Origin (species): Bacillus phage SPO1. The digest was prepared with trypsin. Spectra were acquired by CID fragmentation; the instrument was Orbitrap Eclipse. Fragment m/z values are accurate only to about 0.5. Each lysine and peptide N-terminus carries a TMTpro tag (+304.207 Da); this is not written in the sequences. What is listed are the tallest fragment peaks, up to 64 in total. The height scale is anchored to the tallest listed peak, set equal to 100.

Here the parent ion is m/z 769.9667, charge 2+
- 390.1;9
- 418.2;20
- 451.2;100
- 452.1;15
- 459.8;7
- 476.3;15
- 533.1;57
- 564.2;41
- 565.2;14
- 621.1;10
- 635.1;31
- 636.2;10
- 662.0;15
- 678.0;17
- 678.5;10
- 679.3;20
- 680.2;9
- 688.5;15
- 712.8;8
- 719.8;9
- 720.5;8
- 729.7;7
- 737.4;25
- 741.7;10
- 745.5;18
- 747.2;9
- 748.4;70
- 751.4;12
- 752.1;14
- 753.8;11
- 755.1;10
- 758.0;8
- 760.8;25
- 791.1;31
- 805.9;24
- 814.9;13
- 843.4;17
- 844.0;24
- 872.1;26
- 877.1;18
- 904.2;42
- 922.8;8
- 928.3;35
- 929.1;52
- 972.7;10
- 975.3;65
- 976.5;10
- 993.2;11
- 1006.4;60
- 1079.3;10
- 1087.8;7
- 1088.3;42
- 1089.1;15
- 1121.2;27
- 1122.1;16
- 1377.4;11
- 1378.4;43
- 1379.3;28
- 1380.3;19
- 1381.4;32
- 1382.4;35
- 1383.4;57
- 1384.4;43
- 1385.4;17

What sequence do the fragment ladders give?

Since the precursor at m/z 769.9667 has charge 2+, its neutral mass is 1537.919 Da.

y-ion ladder, read starting at the C-terminus, from H2O plus a proton (19.018):
y1 451.2: +432.2 = K(+304.21)
y2 564.2: +113.0 = L/I
y3 635.1: +70.9 = A
y4 748.4: +113.3 = L/I
y5 877.1: +128.7 = E
y6 1006.4: +129.3 = E
y7 1121.2: +114.8 = D
Going from the last y ion to the whole peptide (MH+): 417.7 = L/I with the terminal +304.21

Starting from a proton (1.007), the b series reads from the N-terminus:
b1 418.2: +417.2 = L/I with the terminal +304.21
b2 533.1: +114.9 = D
b3 662.0: +128.9 = E
b4 791.1: +129.1 = E
b5 904.2: +113.1 = L/I
b6 975.3: +71.1 = A
b7 1088.3: +113.0 = L/I
How far from the last b ion to MH+ minus water? 432.6 = K(+304.21)

The match is the peptide IDEELALK. Its calculated mass is 1537.921 Da. The mass differences alone cannot distinguish L from I.

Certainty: 99%
Marked peaks:
m/z 451.2: y1
m/z 564.2: y2
m/z 635.1: y3
m/z 748.4: y4
m/z 877.1: y5
m/z 1006.4: y6
m/z 1121.2: y7
m/z 418.2: b1
m/z 533.1: b2
m/z 662.0: b3
m/z 791.1: b4
m/z 904.2: b5
m/z 975.3: b6
m/z 1088.3: b7
m/z 390.1: a1
m/z 760.8: prec-H2O++
m/z 452.1: y1 13C
m/z 565.2: y2 13C
m/z 636.2: y3 13C
m/z 1122.1: y7 13C